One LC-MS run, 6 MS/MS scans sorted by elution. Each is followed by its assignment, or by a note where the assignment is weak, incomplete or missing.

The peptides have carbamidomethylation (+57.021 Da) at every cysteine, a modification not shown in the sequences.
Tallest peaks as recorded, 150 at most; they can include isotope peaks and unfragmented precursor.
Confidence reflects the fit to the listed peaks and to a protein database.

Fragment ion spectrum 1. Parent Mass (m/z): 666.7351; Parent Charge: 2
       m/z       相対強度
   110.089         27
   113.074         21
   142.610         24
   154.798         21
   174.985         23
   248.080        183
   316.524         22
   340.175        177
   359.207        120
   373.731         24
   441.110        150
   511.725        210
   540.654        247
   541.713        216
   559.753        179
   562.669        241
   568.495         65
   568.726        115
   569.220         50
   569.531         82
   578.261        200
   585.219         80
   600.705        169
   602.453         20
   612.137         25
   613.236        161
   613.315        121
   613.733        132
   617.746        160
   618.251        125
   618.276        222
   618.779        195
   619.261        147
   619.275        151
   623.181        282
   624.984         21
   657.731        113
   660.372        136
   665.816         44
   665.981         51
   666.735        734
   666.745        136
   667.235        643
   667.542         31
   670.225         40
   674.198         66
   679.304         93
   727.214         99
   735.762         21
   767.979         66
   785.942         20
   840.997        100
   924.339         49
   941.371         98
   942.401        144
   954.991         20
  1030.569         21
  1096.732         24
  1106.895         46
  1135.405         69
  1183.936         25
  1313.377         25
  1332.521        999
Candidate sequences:
  S(+79.97)HSGSSSPS(+79.97)PSR	50%
  S(+79.97)HSGSSS(+79.97)PSPSR	25%
  S(+79.97)HSGSS(+79.97)SPSPSR	5%
Too few site-determining ions to place the modification firmly.
Assignments (first sequence):
666.735	parent²⁺
667.235	parent²⁺ iso1
623.181	b6
617.746	parent-H3PO4²⁺
618.251	parent-H3PO4²⁺ iso1
359.207	y3
657.731	parent-H2O²⁺
941.371	y9
924.339	y9-NH3

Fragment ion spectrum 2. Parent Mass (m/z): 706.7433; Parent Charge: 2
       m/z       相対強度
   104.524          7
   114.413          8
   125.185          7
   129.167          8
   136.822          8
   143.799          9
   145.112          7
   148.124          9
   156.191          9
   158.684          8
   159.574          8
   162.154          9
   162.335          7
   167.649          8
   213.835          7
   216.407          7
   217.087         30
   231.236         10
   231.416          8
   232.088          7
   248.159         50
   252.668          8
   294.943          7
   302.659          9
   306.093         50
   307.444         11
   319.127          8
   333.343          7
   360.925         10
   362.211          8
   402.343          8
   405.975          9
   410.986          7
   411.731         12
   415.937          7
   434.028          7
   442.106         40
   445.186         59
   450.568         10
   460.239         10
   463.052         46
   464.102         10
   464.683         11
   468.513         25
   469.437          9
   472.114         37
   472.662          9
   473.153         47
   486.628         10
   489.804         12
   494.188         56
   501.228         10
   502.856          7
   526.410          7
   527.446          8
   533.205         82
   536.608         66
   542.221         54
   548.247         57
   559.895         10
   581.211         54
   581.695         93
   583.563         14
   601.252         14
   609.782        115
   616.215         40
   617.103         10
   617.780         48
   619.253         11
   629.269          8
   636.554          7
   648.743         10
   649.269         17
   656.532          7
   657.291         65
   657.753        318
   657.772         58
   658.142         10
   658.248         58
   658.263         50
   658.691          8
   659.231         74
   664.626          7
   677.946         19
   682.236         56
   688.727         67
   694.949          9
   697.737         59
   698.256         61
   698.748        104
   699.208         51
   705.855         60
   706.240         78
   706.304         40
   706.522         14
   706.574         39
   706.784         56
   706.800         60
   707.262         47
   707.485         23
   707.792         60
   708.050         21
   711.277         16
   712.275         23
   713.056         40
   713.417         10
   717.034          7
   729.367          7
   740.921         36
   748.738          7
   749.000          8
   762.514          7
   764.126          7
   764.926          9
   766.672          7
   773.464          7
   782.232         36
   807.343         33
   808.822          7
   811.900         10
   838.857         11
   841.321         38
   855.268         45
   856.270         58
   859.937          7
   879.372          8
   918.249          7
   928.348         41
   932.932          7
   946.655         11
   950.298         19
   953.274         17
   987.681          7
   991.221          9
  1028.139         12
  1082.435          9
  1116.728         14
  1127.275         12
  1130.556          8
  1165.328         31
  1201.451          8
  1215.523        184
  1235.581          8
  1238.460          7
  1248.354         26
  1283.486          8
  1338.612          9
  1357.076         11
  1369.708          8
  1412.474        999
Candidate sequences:
  YSHS(+79.97)GSSS(+79.97)PDTK	40%
  YSHSGSS(+79.97)S(+79.97)PDTK	25%
  YSHSGS(+79.97)SS(+79.97)PDTK	10%
  YSHS(+79.97)GSS(+79.97)SPDTK	10%
Too few site-determining ions to place the modification firmly.
Assignments (first sequence):
1412.474	parent
657.753	parent-H3PO4²⁺
581.695	y10²⁺
697.737	parent-H2O²⁺
699.208	b6
248.159	y2
855.268	b8-H3PO4
616.215	y11-H2O²⁺
1165.328	b10
1248.354	b11-H2O
460.239	y4

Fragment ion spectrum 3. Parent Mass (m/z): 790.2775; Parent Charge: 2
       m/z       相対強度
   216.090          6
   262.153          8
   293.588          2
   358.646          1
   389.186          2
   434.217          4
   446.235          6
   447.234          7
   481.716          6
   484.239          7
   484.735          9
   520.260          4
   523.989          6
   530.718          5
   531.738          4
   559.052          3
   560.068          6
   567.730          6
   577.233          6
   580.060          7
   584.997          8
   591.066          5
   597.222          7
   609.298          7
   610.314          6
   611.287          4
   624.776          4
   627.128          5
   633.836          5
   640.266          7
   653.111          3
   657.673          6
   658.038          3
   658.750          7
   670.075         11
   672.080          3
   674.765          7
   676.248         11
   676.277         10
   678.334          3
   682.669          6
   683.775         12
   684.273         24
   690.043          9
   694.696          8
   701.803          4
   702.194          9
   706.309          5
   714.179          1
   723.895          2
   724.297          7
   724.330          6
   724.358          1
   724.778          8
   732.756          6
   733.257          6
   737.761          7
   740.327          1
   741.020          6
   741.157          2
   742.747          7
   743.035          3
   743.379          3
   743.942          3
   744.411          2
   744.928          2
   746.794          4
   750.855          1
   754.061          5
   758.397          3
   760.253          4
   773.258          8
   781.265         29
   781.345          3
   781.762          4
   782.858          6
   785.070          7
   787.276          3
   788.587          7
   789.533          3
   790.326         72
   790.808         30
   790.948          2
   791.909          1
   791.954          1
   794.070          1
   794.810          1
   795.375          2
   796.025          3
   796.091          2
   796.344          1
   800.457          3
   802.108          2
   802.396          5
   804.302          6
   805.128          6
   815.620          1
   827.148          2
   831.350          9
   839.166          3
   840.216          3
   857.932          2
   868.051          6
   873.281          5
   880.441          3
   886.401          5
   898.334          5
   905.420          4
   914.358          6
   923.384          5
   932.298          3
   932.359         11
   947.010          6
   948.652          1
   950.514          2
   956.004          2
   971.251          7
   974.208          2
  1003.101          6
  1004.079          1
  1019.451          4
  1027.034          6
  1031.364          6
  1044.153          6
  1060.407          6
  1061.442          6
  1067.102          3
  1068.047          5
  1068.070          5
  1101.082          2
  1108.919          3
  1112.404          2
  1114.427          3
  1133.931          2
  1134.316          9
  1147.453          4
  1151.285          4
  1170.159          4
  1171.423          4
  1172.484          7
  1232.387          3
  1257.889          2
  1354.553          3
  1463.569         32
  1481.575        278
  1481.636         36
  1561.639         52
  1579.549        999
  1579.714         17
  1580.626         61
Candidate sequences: no reliable match

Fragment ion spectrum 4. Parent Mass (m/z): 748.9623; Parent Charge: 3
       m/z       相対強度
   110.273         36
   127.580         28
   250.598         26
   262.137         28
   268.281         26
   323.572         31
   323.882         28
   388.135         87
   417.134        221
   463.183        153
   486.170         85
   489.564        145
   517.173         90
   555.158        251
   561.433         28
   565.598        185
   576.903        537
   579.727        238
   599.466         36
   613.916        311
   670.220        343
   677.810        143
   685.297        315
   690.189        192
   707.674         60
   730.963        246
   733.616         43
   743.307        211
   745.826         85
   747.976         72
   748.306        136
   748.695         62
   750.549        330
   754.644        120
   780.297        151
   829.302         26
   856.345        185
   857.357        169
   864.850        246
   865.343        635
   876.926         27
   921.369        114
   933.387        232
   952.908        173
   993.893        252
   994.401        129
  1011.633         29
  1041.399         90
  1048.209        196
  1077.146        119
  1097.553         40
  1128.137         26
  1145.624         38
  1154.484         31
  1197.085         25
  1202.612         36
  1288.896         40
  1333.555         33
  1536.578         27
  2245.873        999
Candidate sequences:
  EEEEPM(+15.99)DTSSVTHTEHY(+79.97)K	50%
Assignments:
685.297	y11²⁺
993.893	y16²⁺
864.850	y14²⁺
856.345	y14-NH3²⁺
994.401	y16²⁺ iso1
517.173	b4
388.135	b3

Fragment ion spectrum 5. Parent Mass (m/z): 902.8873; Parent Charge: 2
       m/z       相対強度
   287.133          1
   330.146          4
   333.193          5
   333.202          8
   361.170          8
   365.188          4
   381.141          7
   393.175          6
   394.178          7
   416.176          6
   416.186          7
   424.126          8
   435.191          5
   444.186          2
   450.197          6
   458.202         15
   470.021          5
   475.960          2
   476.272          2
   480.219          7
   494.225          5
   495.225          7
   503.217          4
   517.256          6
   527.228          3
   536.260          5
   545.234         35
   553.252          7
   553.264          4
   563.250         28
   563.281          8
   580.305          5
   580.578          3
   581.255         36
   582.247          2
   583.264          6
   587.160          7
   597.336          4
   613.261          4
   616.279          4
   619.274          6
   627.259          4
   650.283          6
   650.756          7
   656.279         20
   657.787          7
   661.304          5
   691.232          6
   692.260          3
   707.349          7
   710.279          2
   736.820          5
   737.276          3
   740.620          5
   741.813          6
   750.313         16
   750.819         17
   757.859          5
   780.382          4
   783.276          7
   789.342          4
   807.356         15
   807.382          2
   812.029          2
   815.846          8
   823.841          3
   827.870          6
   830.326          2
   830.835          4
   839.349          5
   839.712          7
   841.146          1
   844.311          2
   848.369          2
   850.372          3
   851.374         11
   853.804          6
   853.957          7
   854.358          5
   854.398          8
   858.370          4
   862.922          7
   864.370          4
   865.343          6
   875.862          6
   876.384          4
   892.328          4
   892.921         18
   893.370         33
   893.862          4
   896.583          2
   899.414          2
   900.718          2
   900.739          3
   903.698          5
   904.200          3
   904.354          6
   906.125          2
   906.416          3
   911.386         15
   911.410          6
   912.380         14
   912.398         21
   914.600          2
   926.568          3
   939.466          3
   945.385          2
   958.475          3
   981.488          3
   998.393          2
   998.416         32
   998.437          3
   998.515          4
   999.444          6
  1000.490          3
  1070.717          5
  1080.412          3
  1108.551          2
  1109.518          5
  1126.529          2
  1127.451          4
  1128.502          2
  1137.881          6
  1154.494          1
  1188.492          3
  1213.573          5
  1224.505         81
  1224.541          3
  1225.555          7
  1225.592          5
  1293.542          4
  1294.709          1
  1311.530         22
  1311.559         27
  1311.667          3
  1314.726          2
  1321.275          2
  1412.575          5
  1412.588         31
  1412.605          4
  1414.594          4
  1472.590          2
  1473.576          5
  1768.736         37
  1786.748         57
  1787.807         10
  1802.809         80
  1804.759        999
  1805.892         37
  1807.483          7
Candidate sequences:
  TGFSTSPESPY(+79.97)THWK	85%
Elemental formula: C79H110N19O28P | Calculated monoisotopic mass: 1803.7505 Da | Bond coverage: 9 of 14
Assignments:
1804.759	parent
1224.505	y9
581.255	b6
893.370	y6-H2O
998.416	y7
1412.588	y11
563.250	b6-H2O
1311.530	y10
656.279	y10²⁺
750.819	y12²⁺ iso1
750.313	y12²⁺
807.356	b8
911.386	y6
741.813	y12-NH3²⁺
393.175	b4
333.193	y2
494.225	b5
1127.451	y8
1293.542	y10-H2O
876.384	b9-H2O
789.342	b8-H2O
553.264	a6
823.841	y13²⁺
1472.590	b13

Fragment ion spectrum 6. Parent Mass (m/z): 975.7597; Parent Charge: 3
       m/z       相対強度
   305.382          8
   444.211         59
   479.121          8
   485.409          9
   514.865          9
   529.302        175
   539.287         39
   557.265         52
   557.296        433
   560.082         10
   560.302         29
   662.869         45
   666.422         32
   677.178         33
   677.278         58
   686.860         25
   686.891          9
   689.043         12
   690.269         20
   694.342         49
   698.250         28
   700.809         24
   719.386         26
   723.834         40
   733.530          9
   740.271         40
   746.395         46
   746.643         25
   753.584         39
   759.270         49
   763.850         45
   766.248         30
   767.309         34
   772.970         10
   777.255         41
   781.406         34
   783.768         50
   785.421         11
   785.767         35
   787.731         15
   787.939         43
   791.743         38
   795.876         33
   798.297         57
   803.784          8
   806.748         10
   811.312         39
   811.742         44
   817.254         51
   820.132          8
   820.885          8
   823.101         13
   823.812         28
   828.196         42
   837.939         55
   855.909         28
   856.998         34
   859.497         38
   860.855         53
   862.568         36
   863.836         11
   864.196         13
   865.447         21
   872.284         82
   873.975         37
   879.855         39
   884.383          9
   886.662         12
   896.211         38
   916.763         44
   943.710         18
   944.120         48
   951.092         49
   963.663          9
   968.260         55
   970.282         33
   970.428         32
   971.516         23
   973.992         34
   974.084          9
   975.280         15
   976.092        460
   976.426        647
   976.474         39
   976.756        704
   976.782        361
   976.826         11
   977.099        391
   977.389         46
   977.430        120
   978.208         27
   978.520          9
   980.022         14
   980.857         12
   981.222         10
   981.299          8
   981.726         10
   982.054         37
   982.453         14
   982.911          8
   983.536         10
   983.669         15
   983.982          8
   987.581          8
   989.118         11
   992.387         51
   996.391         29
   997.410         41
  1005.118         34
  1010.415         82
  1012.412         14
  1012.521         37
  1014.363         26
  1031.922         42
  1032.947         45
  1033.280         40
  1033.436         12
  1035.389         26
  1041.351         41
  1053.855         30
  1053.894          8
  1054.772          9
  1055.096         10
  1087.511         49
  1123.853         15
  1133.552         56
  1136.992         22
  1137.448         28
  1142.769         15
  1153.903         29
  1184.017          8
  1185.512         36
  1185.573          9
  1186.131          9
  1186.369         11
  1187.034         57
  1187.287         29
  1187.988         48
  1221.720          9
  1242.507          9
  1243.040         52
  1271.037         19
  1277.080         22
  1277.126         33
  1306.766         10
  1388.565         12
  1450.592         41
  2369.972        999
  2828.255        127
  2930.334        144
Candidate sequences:
  NVDLNS(+79.97)ITKQTLY(+79.97)TMEDSRDEHR	10%
  NVDLNS(+79.97)ITKQTLYTMEDS(+79.97)RDEHR	10%
  NVDLNSITKQTLY(+79.97)TMEDS(+79.97)RDEHR	5%
Too few site-determining ions to place the modification firmly.
Assignments (first sequence):
2369.972	b19
1243.040	b20²⁺
694.342	y5-H2O
997.410	b16-H2O²⁺
1185.512	b19²⁺
1242.507	y19²⁺

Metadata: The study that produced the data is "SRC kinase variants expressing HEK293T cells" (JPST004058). The sample originates from Homo sapiens. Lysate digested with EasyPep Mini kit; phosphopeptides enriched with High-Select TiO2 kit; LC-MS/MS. Experimental condition: strain: HEK293T; material: cell lysate; extract: TiO2 phosphopeptide enrichment. Proteins were subjected to digestion with trypsin.